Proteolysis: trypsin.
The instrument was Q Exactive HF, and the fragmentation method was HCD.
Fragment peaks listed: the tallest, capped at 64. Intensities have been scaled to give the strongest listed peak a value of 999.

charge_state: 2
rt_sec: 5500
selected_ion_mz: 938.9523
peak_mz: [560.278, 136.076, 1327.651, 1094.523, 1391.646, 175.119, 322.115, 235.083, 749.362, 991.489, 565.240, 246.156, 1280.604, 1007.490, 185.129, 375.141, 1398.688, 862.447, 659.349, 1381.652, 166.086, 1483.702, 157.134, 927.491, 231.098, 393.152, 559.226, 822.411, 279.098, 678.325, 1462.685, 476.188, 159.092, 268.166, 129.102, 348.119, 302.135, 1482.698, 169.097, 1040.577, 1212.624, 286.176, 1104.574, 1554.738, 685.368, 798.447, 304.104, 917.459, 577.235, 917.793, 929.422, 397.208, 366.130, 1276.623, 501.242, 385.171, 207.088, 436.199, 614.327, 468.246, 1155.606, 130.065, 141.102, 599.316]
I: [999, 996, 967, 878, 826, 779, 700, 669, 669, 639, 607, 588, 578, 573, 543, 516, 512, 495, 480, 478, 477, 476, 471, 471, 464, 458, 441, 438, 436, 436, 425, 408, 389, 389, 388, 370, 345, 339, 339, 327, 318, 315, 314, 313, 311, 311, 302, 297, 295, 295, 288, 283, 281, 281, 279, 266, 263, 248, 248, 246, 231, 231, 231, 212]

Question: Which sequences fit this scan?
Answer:
1. ALTEAN[Deamidated]GDIELAIENM[Oxidation]R [99%]

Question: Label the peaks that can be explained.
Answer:
mz,ion
157.134,a2
175.119,y1
185.129,b2
268.166,b3-18
286.176,b3
302.135,int TEA
397.208,b4-18
436.199,y3
468.246,b5-18
501.242,y4-64
565.240,y4
614.327,y5-64
678.325,y5
685.368,y6-64
749.362,y6
798.447,y7-64
862.447,y7
927.491,y8-64
991.489,y8
1040.577,y9-64
1104.574,y9
1155.606,y10-64
1212.624,y11-64
1276.623,y11
1327.651,y12-64
1391.646,y12
1398.688,y13-64
1462.685,y13